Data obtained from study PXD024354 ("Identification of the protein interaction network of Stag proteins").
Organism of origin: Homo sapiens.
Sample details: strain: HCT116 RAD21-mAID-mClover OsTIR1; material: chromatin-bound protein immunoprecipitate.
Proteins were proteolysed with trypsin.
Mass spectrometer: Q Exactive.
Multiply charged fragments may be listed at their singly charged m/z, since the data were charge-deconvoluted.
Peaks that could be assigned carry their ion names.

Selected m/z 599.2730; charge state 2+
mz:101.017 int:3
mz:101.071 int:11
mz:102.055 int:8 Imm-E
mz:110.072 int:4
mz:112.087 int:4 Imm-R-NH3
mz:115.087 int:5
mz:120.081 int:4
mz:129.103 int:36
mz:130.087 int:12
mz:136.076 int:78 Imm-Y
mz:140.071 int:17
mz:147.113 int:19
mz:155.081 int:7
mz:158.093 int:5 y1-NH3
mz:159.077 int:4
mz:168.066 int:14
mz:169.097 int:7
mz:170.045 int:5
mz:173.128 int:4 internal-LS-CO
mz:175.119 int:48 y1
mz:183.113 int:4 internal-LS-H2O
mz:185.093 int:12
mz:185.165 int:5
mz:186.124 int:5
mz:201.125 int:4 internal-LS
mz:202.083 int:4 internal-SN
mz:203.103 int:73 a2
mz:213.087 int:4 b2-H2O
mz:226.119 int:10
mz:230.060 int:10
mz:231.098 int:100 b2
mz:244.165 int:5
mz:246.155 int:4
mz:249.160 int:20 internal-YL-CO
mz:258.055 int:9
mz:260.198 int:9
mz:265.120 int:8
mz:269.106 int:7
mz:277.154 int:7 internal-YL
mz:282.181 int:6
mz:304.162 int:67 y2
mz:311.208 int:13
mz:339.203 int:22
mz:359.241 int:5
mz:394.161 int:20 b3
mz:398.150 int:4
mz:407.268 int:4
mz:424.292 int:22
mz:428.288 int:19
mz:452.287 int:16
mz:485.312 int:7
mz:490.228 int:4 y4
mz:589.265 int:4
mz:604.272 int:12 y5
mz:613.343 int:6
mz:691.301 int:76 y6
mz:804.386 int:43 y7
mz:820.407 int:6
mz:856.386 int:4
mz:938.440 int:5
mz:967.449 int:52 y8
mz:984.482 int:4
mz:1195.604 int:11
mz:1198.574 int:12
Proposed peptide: TEYLSNADER (confidence 99%)
Modified residues: none | Formula: C49H76N14O21 | Theoretical neutral mass: 1196.5309 Da | Mass error: +0.4 ppm | Backbone bonds with an ion: 7 of 9 | Residues whose order the peaks leave open: T1-E2, A7-D8